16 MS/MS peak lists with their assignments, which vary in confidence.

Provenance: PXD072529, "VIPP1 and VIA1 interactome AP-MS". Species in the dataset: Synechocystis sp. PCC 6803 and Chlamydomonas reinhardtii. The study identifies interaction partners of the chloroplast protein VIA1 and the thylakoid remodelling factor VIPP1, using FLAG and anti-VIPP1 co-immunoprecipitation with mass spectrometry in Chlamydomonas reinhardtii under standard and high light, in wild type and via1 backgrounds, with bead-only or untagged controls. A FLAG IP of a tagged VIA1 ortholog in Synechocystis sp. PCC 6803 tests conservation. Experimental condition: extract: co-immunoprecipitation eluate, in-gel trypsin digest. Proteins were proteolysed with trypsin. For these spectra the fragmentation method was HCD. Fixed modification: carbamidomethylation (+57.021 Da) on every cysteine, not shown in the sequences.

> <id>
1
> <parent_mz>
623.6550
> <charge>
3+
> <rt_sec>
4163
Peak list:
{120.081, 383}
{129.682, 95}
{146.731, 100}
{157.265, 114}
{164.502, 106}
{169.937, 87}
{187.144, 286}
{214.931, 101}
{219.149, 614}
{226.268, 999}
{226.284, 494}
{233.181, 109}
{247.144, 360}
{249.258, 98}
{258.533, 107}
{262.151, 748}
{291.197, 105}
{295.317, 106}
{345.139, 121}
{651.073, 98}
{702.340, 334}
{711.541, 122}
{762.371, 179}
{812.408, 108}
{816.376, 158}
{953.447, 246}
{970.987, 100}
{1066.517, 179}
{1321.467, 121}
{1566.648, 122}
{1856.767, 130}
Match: VFVTNEIIHNPEVN[Deamidated]SR, probability 0.90
Marked peaks: 262.15 (y2+), 702.34 (y6+), 816.38 (y7+), 953.45 (y8+), 1066.52 (y9+), 762.37 (y13++), 247.14 (b2+), 219.15 (a2+), 345.14 (int. TNE), 120.08 (immonium F)

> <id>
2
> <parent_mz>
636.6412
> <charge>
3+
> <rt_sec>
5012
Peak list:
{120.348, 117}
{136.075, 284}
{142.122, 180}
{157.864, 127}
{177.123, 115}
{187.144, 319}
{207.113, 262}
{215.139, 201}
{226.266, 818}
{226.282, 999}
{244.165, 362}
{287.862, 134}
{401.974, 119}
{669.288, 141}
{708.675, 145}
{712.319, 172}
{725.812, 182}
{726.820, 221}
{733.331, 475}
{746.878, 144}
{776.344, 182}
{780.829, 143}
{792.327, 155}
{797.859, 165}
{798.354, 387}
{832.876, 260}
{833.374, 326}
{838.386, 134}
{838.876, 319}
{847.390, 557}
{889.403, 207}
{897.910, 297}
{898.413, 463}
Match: LTVEGFSNPPLEEVNPK with a calcium ion in place of two protons (+37.947 Da); the site is not settled, probability 0.40
Marked peaks: 244.17 (y2+), 733.33 (y13++), 797.86 (y14++), 847.39 (y15++), 897.91 (y16++), 215.14 (b2+), 838.39 (y15-H2O++), 838.88 (y15-NH3++), 889.40 (y16-NH3++), 187.14 (a2+), 898.41 (y16++ M+1)

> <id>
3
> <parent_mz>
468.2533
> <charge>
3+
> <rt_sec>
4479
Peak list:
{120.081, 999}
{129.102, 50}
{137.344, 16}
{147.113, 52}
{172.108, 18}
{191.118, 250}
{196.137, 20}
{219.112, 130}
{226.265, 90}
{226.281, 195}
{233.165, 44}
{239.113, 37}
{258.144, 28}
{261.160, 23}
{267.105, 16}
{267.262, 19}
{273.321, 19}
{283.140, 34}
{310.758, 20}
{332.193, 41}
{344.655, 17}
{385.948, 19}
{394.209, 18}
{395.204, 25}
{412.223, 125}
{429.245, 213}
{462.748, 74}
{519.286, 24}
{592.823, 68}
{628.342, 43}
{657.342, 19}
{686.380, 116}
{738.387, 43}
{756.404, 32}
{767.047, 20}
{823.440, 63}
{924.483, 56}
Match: FAFLTHGTVPGQK, probability 0.99
Marked peaks: 147.11 (y1+), 332.19 (y3+), 429.25 (y4+), 686.38 (y7+), 823.44 (y8+), 412.22 (y8++), 924.48 (y9+), 462.75 (y9++), 519.29 (y10++), 592.82 (y11++), 628.34 (y12++), 219.11 (b2+), 129.10 (y1-H2O+), 258.14 (y2-NH3+), 191.12 (a2+), 233.17 (int. FL-CO), 239.11 (int. TH), 261.16 (int. FL), 283.14 (int. PGQ), 395.20 (int. HGTV), 120.08 (immonium F)

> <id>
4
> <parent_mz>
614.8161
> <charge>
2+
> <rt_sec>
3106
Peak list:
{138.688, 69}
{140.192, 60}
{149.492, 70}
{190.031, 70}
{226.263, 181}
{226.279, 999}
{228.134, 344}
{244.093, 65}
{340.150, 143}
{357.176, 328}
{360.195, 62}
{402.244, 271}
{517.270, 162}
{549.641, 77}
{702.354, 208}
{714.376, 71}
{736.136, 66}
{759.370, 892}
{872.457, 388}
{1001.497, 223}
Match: LNELGGQN[Deamidated]GIGR, probability 0.99
Marked peaks: 402.24 (y4+), 517.27 (y5+), 702.35 (y7+), 759.37 (y8+), 872.46 (y9+), 1001.50 (y10+), 228.13 (b2+), 357.18 (b3+), 340.15 (b3-NH3+), 244.09 (int. NE)

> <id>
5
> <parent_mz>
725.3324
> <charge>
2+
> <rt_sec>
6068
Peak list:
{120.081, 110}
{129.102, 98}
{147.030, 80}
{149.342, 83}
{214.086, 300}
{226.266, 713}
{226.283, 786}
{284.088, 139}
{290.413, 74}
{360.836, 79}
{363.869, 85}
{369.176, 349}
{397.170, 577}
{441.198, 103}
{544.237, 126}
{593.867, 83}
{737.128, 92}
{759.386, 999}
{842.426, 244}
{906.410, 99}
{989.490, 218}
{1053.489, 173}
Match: EN[Ammonia-loss]GIFM[Oxidation]PLDDATK, probability 0.40
Marked peaks: 759.39 (y7+), 1053.49 (y9+), 284.09 (b3+), 397.17 (b4+), 544.24 (b5+), 129.10 (y1-H2O+), 842.43 (y8-CH4SO+), 989.49 (y9-CH4SO+), 369.18 (a4+), 441.20 (int. PLDD), 120.08 (immonium F)

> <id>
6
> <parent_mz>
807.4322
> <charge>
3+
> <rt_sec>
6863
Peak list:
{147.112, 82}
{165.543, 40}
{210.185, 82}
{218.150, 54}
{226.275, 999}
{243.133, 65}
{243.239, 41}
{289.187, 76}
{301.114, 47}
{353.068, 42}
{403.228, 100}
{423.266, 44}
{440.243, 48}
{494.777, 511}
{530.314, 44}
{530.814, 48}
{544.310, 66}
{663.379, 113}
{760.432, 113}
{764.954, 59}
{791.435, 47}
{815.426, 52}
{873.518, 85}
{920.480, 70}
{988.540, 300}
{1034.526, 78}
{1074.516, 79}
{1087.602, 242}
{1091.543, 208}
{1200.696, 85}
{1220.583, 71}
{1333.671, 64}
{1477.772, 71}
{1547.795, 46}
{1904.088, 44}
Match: TM[Oxidation]EGLGTTVDVVLVNGKLKEGDK at M+1, probability 0.60
Marked peaks: 147.11 (y1+), 988.54 (y9+), 494.78 (y9++), 1087.60 (y10+), 544.31 (y10++), 1200.70 (y11+)

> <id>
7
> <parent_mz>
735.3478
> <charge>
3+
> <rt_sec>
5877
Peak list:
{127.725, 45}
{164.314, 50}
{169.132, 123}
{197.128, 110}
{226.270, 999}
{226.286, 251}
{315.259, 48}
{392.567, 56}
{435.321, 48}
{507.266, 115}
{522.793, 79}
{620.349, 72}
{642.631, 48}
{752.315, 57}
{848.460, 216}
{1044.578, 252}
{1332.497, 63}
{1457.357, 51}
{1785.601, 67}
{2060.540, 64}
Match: ESGPDGVGAM[Oxidation]GGEPVLDLAAW[Trp->Kynurenin]R, probability 0.35
Marked peaks: 507.27 (y4+), 620.35 (y5+), 848.46 (y7+), 1044.58 (y9+), 522.79 (y9++), 752.32 (b9-H2O+)

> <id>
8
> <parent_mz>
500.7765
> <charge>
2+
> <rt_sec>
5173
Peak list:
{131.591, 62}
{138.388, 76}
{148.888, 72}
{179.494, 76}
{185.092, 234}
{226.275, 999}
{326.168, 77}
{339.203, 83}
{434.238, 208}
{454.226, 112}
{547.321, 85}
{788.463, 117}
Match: DPLQLPW[Trp->Kynurenin]K, probability 0.85
Marked peaks: 434.24 (y3+), 547.32 (y4+), 788.46 (y6+), 326.17 (b3+), 454.23 (b4+), 185.09 (a2+), 339.20 (int. PLQ)

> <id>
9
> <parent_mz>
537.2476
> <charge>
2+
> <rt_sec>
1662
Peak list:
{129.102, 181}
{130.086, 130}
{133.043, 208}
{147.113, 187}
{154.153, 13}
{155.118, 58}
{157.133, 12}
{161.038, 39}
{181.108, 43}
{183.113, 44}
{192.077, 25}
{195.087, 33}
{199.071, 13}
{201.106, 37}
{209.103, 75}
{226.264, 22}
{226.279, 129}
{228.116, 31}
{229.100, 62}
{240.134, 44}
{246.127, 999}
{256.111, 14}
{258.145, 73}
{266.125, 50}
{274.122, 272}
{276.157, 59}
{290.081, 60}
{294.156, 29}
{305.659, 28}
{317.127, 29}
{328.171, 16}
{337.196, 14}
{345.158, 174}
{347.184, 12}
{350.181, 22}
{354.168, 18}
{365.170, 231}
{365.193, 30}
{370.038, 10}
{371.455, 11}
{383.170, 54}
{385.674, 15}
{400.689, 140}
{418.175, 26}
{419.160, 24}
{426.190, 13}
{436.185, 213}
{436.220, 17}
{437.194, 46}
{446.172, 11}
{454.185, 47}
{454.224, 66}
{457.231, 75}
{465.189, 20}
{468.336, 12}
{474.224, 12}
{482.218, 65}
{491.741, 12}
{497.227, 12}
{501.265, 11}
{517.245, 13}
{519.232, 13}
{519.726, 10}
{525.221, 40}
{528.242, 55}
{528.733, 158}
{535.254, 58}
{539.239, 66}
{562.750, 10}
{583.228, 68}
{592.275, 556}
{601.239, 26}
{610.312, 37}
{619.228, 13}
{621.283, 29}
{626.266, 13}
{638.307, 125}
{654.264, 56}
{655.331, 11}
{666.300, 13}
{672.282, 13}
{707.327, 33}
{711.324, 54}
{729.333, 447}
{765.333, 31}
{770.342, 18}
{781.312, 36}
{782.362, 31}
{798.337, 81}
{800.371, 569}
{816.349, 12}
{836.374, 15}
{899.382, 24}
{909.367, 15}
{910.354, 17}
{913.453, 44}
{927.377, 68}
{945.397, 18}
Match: CLAHGVCEK, probability 0.99
Marked peaks: 147.11 (y1+), 276.16 (y2+), 436.19 (y3+), 535.25 (y4+), 592.28 (y5+), 729.33 (y6+), 365.17 (y6++), 800.37 (y7+), 400.69 (y7++), 913.45 (y8+), 457.23 (y8++), 274.12 (b2+), 345.16 (b3+), 482.22 (b4+), 539.24 (b5+), 638.31 (b6+), 798.34 (b7+), 927.38 (b8+), 129.10 (y1-H2O+), 130.09 (y1-NH3+), 258.15 (y2-H2O+), 418.18 (y3-H2O+), 419.16 (y3-NH3+), 517.25 (y4-H2O+), 711.32 (y6-H2O+), 782.36 (y7-H2O+), 256.11 (b2-H2O+), 909.37 (b8-H2O+), 133.04 (a1+), 246.13 (a2+), 454.22 (a4+), 610.31 (a6+), 770.34 (a7+), 899.38 (a8+), 528.24 (precursor-H2O++), 528.73 (precursor-NH3++), 181.11 (int. AH-CO), 195.09 (int. HG), 209.10 (int. AH), 266.13 (int. AHG), 290.08 (int. CE), 294.16 (int. HGV), 317.13 (int. GVC), 365.19 (int. AHGV), 446.17 (int. GVCE), 454.19 (int. HGVC)

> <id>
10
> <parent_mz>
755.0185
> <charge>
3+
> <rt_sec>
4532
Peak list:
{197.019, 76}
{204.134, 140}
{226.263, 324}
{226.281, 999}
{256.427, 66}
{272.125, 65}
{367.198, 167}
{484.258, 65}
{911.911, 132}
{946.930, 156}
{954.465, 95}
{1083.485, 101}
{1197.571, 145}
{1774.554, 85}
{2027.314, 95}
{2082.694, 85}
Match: VN[Deamidated]GVASDDAVHGWGGPGGYVYGK, probability 0.90
Marked peaks: 204.13 (y2+), 367.20 (y3+), 954.47 (y10+), 1197.57 (y12+), 946.93 (y19++), 272.13 (b3+)

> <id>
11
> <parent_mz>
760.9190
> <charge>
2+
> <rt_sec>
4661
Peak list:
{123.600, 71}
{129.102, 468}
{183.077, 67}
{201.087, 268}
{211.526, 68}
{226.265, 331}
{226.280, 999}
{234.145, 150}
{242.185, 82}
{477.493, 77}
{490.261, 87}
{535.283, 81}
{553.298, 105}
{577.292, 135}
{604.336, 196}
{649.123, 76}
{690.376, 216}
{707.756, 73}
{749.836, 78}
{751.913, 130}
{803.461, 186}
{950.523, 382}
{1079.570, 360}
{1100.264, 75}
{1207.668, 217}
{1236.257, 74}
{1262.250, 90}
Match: EALKEFILSQGASK, probability 0.99
Marked peaks: 234.15 (y2+), 490.26 (y5+), 577.29 (y6+), 690.38 (y7+), 803.46 (y8+), 950.52 (y9+), 1079.57 (y10+), 1207.67 (y11+), 604.34 (y11++), 201.09 (b2+), 129.10 (y1-H2O+), 183.08 (b2-H2O+), 553.30 (b5-H2O+), 751.91 (precursor-H2O++), 242.19 (int. LK)

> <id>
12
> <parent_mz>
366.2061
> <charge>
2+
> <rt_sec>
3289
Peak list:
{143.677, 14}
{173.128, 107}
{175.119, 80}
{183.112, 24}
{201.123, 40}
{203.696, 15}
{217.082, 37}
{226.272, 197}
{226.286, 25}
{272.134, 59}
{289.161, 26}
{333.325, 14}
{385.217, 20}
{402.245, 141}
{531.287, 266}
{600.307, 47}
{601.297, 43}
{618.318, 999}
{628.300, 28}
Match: LSELGGR, probability 0.99
Marked peaks: 175.12 (y1+), 289.16 (y3+), 402.25 (y4+), 531.29 (y5+), 618.32 (y6+), 201.12 (b2+), 272.13 (y3-NH3+), 385.22 (y4-NH3+), 600.31 (y6-H2O+), 601.30 (y6-NH3+), 183.11 (b2-H2O+), 173.13 (a2+), 217.08 (int. SE)

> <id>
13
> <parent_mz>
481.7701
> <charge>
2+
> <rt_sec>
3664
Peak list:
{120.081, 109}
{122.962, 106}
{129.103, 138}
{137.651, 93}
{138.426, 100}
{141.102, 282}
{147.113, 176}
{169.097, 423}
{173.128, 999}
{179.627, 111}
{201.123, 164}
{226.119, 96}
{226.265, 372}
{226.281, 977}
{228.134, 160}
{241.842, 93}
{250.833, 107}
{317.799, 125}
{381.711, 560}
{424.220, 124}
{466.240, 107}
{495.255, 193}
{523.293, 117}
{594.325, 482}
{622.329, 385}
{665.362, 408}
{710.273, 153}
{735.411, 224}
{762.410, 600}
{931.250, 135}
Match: SLPAVASW[Trp->Kynurenin]K, probability 0.90
Marked peaks: 147.11 (y1+), 424.22 (y3+), 495.26 (y4+), 594.33 (y5+), 665.36 (y6+), 762.41 (y7+), 381.71 (y7++), 201.12 (b2+), 129.10 (y1-H2O+), 173.13 (a2+), 141.10 (int. PA-CO), 169.10 (int. PA)

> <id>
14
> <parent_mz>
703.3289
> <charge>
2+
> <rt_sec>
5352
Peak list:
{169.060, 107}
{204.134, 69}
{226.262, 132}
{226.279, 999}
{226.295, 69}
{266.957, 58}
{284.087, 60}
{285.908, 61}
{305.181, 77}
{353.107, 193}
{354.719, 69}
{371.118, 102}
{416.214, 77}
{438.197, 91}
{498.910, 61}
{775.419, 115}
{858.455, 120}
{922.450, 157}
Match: AN[Ammonia-loss]DSIM[Oxidation]LDIETGK, probability 0.75
Marked peaks: 204.13 (y2+), 305.18 (y3+), 775.42 (y7+), 922.45 (y8+), 169.06 (b2+), 284.09 (b3+), 371.12 (b4+), 416.21 (y4-H2O+), 858.46 (y8-CH4SO+), 353.11 (b4-H2O+)

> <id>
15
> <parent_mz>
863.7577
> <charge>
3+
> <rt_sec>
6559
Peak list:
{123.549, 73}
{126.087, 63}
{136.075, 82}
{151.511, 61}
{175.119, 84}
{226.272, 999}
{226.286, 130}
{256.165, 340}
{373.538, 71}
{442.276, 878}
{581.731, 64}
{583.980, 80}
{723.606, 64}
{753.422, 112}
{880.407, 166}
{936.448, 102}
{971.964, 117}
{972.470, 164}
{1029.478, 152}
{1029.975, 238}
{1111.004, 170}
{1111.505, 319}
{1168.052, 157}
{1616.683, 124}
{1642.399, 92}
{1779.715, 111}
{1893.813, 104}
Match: AAILYDAIAESQGFYNSPVDPAVR, carrying a sodium ion in place of a proton (+21.982 Da) at an undetermined site, probability 0.40
Marked peaks: 175.12 (y1+), 442.28 (y4+), 753.42 (y7+), 936.45 (y17++), 971.96 (y18++), 1029.48 (y19++), 1111.00 (y20++), 256.17 (b3+), 136.08 (immonium Y), 972.47 (y18++ M+1), 1029.98 (y19++ M+1), 1111.51 (y20++ M+1)

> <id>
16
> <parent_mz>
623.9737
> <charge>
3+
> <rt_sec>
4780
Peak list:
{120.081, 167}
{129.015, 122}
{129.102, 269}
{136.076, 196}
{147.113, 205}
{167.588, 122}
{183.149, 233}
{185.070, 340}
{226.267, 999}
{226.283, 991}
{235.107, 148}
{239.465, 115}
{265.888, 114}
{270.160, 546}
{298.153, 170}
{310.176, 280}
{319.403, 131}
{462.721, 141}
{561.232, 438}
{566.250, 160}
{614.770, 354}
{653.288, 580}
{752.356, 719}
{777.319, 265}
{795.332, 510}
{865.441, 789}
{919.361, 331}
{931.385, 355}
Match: FSPM[Oxidation]TTNPIIVSGGW[Trp->Kynurenin]DK, probability 0.35
Marked peaks: 147.11 (y1+), 566.25 (y5+), 653.29 (y6+), 752.36 (y7+), 865.44 (y8+), 235.11 (b2+), 795.33 (b7+), 129.10 (y1-H2O+), 777.32 (b7-H2O+), 561.23 (int. PM[Oxidation]TTN), 120.08 (immonium F)